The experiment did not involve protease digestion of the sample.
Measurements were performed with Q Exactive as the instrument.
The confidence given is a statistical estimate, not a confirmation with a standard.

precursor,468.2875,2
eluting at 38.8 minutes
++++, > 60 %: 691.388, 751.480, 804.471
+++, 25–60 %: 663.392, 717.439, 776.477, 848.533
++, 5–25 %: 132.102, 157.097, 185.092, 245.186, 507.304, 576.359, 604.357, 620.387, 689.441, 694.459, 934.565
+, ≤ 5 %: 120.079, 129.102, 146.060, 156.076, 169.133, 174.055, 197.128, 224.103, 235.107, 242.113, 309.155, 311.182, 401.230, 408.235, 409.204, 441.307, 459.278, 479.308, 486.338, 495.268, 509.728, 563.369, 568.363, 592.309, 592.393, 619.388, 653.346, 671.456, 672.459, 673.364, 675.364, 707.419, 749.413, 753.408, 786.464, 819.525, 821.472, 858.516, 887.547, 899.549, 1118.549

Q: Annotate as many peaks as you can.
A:
* 132.102 = y1
* 157.097 = a2
* 169.133 = internal PV-CO
* 185.092 = b2
* 197.128 = internal PV
* 224.103 = b3-H2O
* 242.113 = b3
* 245.186 = y2
* 311.182 = internal GPR
* 408.235 = internal PGPR
* 441.307 = y4
* 459.278 = p-H2O++
* 495.268 = b5
* 563.369 = internal PRPVL
* 604.357 = internal PGPRPV
* 663.392 = a7
* 691.388 = b7
* 694.459 = y6
* 751.480 = y7
* 776.477 = a8
* 786.464 = b8-H2O
* 804.471 = b8
* 848.533 = y8

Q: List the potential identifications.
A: SPGPRPVLL (99%)

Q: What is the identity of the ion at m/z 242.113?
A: The m/z 242.113 peak is b3, meaning the first 3 residues (SPG), charge 1+.

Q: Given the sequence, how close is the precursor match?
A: With a calculated m/z of 468.2873, the error comes to +0.5 ppm.

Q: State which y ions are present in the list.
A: y1, y2, y4, y6, y7 and y8.

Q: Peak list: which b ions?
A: b2, b3, b5, b7 and b8.